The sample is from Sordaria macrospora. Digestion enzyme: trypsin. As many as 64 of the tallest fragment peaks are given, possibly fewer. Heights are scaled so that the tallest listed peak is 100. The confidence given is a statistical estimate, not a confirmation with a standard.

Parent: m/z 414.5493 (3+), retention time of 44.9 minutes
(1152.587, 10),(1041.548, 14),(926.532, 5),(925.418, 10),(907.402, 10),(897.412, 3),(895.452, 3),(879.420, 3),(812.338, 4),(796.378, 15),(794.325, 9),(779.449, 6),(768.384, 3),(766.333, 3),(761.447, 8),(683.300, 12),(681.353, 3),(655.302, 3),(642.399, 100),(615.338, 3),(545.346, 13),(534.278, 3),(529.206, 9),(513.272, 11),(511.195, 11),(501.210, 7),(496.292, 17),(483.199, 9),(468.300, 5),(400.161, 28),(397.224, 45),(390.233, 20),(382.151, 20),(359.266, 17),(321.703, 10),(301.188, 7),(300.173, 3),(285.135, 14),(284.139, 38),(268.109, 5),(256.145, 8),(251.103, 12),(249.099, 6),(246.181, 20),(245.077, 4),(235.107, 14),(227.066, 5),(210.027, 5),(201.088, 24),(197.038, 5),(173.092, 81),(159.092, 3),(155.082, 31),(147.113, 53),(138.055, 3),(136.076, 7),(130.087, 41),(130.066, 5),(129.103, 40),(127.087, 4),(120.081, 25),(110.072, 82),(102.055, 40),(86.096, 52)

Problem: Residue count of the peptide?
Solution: 10 residues in total.

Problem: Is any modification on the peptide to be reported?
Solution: Modifications to report: none.

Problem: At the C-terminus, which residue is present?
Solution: K, that is, lysine.

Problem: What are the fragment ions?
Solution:
147.113 y1
246.181 y2
359.266 y3
545.346 y4
642.399 y5
321.703 y5(2+)
390.233 y6(2+)
926.532 y7
1041.548 y8
201.088 b2
129.103 y1-H2O
130.087 y1-NH3
1152.587 y9-H2O
173.092 a2
227.066 internal ED-H2O
245.077 internal ED
256.145 internal PW-CO
284.139 internal PW
285.135 internal FH
300.173 internal WL
397.224 internal PWL
400.161 internal DFH
496.292 internal PWLV
529.206 internal EDFH
86.096 imm. L/I
102.055 imm. E
110.072 imm. H
120.081 imm. F
159.092 imm. W

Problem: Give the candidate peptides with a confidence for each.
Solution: AEDFHPWLVK [99%]

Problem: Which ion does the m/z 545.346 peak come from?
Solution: m/z 545.346 is due to y4, that is, the last 4 residues (WLVK), charge 1+.

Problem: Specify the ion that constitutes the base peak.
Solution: Peak m/z 642.399 -> y5: the last 5 residues (PWLVK), charge 1+.

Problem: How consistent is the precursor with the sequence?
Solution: The m/z should be 414.5486 in theory, so the error is +1.6 ppm.